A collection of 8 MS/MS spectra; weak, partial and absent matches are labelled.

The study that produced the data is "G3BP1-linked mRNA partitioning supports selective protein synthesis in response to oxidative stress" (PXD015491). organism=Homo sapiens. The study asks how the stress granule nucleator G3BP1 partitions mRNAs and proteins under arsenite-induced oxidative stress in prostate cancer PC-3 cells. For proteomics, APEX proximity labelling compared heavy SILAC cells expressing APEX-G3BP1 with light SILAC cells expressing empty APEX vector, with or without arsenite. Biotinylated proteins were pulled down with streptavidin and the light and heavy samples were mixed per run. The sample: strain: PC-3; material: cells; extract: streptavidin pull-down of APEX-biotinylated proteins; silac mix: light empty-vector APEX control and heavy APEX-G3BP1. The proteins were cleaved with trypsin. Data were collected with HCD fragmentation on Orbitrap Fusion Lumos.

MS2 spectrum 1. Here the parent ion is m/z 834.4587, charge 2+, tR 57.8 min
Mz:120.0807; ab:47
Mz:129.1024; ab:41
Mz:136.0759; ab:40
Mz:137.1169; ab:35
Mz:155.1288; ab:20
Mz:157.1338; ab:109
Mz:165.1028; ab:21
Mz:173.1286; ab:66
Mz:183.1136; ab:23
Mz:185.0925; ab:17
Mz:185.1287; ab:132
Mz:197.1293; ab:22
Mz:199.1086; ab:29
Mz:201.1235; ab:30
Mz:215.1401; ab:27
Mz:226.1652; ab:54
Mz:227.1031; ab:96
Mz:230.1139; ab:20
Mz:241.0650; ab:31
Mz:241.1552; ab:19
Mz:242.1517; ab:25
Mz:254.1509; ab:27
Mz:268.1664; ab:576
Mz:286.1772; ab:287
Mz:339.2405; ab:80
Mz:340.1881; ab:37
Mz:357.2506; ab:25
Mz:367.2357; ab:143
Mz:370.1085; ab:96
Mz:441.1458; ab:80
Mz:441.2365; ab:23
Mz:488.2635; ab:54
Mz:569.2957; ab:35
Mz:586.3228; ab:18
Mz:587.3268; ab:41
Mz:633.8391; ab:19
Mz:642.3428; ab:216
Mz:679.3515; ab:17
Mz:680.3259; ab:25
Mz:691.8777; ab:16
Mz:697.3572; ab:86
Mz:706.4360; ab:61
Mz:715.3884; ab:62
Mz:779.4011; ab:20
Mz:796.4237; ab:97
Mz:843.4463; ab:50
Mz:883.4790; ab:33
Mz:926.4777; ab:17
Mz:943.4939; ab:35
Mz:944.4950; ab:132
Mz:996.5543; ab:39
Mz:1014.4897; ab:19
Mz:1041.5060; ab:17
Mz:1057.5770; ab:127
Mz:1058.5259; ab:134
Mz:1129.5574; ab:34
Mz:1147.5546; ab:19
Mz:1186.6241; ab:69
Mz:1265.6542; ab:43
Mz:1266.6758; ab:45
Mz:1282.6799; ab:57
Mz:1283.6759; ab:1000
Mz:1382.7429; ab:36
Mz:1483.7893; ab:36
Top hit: ALTVPELTQQVFDAK(+8.01), very strong
Peaks accounted for: immonium F 120.0807; y1-H2O 137.1169; y1 155.1288; a2 157.1338; internal TV-CO 173.1286; internal TV-H2O 183.1136; b2 185.1287; internal VP 197.1293; internal PE-CO 199.1086; internal TV 201.1235; internal LT 215.1401; y2 226.1652; internal PE 227.1031; internal TQ 230.1139; b3-H2O 268.1664; b3 286.1772; internal PEL 340.1881; b4-H2O 367.2357; internal PELT 441.2365; y4 488.2635; internal PELTQ 569.2957; y5 587.3268; y11(2+) 642.3428; y12(2+) 691.8777; internal PELTQQ 697.3572; y6 715.3884; y7 843.4463; y8-H2O 926.4777; y8 944.4950; y9 1057.5770; y10 1186.6241; y11-H2O 1265.6542; y11 1283.6759; y12 1382.7429; y13 1483.7893

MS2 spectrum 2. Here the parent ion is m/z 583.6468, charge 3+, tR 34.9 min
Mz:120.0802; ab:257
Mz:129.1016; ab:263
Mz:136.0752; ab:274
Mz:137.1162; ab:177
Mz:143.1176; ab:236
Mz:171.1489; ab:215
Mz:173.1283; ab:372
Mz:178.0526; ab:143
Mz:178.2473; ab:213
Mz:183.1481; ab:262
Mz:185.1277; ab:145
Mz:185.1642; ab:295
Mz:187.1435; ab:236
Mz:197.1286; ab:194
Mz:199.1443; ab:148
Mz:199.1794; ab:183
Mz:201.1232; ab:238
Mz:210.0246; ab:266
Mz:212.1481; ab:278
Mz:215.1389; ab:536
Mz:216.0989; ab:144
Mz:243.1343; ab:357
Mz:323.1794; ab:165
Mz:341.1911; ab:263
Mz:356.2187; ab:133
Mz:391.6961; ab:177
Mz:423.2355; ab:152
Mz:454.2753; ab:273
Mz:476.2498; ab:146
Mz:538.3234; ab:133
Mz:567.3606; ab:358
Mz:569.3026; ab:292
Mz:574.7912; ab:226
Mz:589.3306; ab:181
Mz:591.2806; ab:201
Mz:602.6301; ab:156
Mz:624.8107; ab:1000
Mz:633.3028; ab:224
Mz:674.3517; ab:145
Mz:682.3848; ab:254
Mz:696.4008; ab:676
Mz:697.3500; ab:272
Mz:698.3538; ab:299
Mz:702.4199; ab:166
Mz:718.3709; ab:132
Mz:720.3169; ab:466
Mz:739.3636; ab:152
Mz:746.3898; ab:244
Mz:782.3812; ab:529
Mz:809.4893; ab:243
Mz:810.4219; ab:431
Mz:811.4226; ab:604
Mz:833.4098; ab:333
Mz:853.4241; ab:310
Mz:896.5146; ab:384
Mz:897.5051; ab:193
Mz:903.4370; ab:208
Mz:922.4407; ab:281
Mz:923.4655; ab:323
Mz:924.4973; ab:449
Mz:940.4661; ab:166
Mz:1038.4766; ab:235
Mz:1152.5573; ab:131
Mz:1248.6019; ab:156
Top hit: VSHVSTGGGASLELLEGK(+8.01), very strong
Peaks accounted for: y1-H2O 137.1162; y2 212.1481; internal TGG 216.0989; y3-H2O 323.1794; y3 341.1911; internal LEL 356.2187; b9(2+) 391.6961; b4 423.2355; y4 454.2753; y5 567.3606; y6 696.4008; b9 782.3812; y7 809.4893; b10 853.4241; y8 896.5146; b11-H2O 922.4407; b11 940.4661

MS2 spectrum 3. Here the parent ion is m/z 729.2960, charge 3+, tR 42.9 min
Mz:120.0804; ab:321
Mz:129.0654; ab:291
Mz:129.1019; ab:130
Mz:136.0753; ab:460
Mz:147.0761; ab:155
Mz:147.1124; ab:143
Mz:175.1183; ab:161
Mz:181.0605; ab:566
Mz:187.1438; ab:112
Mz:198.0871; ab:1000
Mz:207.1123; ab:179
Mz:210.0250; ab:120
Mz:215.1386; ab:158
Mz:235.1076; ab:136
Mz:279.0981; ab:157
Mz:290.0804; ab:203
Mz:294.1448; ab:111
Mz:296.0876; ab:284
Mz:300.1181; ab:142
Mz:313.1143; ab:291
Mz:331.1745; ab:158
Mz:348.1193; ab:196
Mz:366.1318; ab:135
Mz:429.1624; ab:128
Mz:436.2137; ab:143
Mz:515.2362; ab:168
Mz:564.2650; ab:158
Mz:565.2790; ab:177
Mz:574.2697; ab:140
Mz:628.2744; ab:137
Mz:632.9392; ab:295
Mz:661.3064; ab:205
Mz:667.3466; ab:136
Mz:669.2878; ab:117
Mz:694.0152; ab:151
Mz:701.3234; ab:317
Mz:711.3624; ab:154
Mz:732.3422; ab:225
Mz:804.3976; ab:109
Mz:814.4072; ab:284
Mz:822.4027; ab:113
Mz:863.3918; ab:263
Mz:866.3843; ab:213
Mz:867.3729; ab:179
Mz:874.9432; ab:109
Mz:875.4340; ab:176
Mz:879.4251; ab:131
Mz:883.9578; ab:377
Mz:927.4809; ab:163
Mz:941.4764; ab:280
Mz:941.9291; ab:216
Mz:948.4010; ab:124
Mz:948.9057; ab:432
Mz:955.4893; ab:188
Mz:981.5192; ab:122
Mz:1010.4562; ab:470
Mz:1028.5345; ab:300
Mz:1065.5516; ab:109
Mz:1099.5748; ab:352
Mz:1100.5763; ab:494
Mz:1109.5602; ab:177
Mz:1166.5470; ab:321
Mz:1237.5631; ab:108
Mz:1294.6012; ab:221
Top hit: EC(+57.02)PSDEC(+71.04)GAGVFMASHFDR, moderate
Peaks accounted for: immonium F 120.0804; y1 175.1183; b2 290.0804; internal PSD 300.1181; internal PSDE 429.1624; y4 574.2697; y17(3+) 632.9392; y5 661.3064; y6 732.3422; y7 863.3918; y17(2+) 948.9057; y8 1010.4562; y10 1166.5470; y11 1237.5631; y12 1294.6012

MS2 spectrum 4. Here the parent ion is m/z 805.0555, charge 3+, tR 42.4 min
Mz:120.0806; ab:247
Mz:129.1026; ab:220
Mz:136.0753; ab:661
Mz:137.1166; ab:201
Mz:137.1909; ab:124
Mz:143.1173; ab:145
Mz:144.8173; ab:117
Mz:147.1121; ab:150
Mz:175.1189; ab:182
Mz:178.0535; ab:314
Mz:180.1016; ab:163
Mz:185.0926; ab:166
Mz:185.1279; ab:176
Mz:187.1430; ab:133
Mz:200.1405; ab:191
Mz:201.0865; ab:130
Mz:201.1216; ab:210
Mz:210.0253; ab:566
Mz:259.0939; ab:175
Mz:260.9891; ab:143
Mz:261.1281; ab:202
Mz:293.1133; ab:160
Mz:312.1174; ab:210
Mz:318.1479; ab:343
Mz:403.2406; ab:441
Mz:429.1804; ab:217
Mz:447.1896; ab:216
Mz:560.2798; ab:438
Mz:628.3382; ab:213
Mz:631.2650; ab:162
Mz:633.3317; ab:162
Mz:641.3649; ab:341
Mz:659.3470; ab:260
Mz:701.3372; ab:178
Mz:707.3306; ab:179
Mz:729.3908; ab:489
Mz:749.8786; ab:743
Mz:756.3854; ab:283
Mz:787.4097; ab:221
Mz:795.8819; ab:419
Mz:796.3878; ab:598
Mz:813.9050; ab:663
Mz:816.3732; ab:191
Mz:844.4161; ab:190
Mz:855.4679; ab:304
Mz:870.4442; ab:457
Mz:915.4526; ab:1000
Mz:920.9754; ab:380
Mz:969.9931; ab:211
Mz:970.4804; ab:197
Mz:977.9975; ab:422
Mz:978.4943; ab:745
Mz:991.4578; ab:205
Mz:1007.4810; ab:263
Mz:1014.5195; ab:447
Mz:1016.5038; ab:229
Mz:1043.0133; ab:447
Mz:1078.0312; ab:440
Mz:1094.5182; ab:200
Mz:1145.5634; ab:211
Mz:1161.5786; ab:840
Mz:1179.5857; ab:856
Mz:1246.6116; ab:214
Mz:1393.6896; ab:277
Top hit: EEAENTLQSFR(+10.01)QDVDNASLAR(+10.01), very strong
Peaks accounted for: immonium F 120.0806; y1 185.1279; b2 259.0939; b3-H2O 312.1174; y6 641.3649; y13(2+) 749.8786; y7 756.3854; y14(2+) 813.9050; y8 855.4679; y15(2+) 870.4442; y16(2+) 920.9754; y9 970.4804; y17(2+) 977.9975; y17(2+) 13C 978.4943; y19(2+) 1078.0312; y12-H2O 1393.6896

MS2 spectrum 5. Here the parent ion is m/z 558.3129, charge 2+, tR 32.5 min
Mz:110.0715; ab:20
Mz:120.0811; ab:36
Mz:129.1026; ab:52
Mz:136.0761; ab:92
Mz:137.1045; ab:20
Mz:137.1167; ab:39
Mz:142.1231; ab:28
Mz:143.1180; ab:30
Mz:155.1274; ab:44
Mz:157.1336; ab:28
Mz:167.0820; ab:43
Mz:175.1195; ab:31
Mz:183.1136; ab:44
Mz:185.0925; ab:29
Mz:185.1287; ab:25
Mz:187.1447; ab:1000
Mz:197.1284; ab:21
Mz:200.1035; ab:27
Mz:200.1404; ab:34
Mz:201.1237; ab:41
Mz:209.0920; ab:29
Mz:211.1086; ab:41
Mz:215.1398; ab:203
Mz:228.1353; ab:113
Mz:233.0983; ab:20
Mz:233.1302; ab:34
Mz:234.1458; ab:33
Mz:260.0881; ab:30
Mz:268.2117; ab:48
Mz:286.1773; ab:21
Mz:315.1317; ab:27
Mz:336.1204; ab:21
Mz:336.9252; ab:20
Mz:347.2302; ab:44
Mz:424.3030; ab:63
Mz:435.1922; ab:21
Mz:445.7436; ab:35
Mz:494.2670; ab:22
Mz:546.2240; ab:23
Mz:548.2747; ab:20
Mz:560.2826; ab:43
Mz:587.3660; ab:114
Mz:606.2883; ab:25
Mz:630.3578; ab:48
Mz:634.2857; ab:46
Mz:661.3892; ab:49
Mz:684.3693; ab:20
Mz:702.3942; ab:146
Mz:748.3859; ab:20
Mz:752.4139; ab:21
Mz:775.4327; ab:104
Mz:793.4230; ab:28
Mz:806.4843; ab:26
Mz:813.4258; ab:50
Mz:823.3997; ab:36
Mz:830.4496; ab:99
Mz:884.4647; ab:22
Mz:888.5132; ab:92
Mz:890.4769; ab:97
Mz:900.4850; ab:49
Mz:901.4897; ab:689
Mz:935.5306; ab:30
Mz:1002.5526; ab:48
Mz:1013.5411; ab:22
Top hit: TIAQDYGVLK(+8.01), very strong
Peaks accounted for: immonium Y 136.0761; y1-H2O 137.1167; y1 155.1274; internal IA-CO 157.1336; internal IA 185.1287; a2 187.1447; b2-H2O 197.1284; internal AQ 200.1035; b2 215.1398; y2 268.2117; b3 286.1773; internal AQD 315.1317; internal DYG 336.1204; y4 424.3030; internal DYGV 435.1922; y5 587.3660; y6 702.3942; y7-NH3 813.4258; y7 830.4496; y8-NH3 884.4647; y8 901.4897

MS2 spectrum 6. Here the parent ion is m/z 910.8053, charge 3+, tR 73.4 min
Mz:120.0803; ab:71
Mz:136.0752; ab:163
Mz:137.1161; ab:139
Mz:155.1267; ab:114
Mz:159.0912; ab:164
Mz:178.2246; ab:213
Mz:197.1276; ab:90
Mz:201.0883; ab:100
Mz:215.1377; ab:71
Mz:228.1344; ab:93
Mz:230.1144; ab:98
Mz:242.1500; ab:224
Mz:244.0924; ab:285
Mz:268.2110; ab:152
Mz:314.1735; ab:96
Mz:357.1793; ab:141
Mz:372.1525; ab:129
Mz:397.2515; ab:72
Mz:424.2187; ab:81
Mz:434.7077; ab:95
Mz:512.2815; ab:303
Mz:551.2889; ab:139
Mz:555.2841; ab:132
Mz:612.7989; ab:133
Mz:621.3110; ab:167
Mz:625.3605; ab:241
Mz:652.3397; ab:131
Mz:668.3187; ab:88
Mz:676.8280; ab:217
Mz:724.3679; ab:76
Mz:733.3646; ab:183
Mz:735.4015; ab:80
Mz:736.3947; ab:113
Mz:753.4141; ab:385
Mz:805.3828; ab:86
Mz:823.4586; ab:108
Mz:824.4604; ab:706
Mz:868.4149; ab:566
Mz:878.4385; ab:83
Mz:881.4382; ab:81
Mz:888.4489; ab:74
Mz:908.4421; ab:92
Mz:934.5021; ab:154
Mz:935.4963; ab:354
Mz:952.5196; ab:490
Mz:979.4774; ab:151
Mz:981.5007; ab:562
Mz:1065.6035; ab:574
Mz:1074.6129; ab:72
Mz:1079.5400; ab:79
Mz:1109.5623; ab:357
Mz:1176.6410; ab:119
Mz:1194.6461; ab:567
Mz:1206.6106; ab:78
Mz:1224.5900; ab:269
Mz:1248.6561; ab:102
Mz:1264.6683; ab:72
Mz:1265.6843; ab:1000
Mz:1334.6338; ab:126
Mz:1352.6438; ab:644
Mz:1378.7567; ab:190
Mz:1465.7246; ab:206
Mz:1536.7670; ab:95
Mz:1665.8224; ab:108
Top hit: K(+8.01)LDGETTDLQDQIAELQAQIDELK(+8.01), very strong
Peaks accounted for: y1-H2O 137.1161; y1 155.1267; internal AE 201.0883; internal LQ 242.1500; internal QD 244.0924; y2 268.2110; internal IAE 314.1735; internal DLQ 357.1793; internal QDQ 372.1525; y3 397.2515; b8(2+) 434.7077; y4 512.2815; b5 551.2889; b10(2+) 555.2841; b11(2+) 612.7989; y5 625.3605; b6 652.3397; b12-NH3(2+) 668.3187; b12(2+) 676.8280; b13-H2O(2+) 724.3679; b13(2+) 733.3646; y6-H2O 735.4015; y6-NH3 736.3947; y6 753.4141; y7 824.4604; b8 868.4149; b16-NH3(2+) 881.4382; y8-H2O 934.5021; y8-NH3 935.4963; y8 952.5196; b9 981.5007; y9 1065.6035; b10 1109.5623; y10-H2O 1176.6410; y10 1194.6461; b11 1224.5900; y11-NH3 1248.6561; y11 1265.6843; b12-H2O 1334.6338; b12 1352.6438; y12 1378.7567; b13 1465.7246; b14 1536.7670; b15 1665.8224

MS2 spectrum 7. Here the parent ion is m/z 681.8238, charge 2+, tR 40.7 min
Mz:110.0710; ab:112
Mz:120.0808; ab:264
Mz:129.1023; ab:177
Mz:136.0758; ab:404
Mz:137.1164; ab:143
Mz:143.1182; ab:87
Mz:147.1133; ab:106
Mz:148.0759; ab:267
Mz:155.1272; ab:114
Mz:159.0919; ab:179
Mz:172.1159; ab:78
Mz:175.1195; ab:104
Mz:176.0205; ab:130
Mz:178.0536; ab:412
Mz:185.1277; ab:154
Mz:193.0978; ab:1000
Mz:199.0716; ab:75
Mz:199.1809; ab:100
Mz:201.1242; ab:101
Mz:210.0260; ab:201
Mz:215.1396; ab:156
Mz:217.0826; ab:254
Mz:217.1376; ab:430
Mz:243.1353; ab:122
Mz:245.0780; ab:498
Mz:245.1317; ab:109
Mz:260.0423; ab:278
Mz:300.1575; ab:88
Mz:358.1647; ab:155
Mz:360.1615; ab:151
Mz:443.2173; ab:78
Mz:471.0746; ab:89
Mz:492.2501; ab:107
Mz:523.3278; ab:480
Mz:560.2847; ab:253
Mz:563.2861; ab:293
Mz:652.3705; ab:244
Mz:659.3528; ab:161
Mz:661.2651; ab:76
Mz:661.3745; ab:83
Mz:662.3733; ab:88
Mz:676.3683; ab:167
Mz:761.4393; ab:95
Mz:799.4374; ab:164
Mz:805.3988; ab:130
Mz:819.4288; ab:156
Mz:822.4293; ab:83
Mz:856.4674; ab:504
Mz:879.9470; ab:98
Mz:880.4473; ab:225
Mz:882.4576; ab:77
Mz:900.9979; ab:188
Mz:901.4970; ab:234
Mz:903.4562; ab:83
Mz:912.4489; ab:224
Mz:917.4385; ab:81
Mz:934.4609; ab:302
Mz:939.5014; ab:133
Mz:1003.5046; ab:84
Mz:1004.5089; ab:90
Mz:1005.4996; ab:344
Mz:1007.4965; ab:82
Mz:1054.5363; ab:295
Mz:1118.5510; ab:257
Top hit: DELADE(+14.02)IANSSGK, moderate; DELAD(+14.02)EIANSSGK, very weak
The fragments leave the site open.
Peaks accounted for (best match): y1-H2O 129.1023; y1 147.1133; a2 217.0826; b2 245.0780; internal LAD 300.1575; b3 358.1647; internal LADE(+14.02) 443.2173; y5 492.2501; y6 563.2861; y7-NH3 659.3528; y7 676.3683; y8 819.4288; y9-NH3 917.4385; y9 934.4609; y10 1005.4996; y11 1118.5510

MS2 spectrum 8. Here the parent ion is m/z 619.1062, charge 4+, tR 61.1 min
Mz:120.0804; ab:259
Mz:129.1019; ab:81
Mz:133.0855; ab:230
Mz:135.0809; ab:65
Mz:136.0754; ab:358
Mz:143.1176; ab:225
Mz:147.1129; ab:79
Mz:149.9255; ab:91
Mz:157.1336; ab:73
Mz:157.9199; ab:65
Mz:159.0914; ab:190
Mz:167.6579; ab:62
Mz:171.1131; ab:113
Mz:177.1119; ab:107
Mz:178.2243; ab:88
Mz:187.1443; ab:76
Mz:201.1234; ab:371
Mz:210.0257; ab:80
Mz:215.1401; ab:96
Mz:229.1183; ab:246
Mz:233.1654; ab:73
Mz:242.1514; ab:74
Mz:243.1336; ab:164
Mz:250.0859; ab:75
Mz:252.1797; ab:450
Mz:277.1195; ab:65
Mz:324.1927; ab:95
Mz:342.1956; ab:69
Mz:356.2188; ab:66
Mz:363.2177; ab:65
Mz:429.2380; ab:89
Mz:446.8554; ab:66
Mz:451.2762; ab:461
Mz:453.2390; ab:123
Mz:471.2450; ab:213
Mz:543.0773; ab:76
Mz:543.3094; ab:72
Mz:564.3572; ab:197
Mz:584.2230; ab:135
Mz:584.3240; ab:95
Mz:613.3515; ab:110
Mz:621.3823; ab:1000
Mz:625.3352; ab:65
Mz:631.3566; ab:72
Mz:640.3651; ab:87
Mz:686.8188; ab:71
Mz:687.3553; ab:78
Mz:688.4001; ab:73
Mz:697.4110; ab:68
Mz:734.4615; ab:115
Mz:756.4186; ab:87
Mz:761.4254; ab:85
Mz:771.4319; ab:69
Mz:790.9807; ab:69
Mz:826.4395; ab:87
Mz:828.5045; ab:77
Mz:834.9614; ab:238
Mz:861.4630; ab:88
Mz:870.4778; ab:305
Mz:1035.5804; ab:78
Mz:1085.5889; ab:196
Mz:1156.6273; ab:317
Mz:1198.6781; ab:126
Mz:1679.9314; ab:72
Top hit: EVIELPVK(+8.01)HPELFEALGIAQPK(+8.01), very strong
Peaks accounted for: immonium F 120.0804; internal LG-CO 143.1176; internal LG 171.1131; a2 201.1234; internal IE-CO 215.1401; b2 229.1183; internal ALG 242.1514; internal IE 243.1336; y2 252.1797; internal FE 277.1195; b3-H2O 324.1927; b3 342.1956; internal IEL 356.2188; y3-NH3 363.2177; y4 451.2762; b4-H2O 453.2390; b4 471.2450; y5 564.3572; b5 584.3240; y6 621.3823; b11-H2O(2+) 631.3566; b11(2+) 640.3651; b12-NH3(2+) 688.4001; y7 734.4615; b13-H2O(2+) 761.4254; b14-NH3(2+) 826.4395; b14(2+) 834.9614; b15-H2O(2+) 861.4630; b15(2+) 870.4778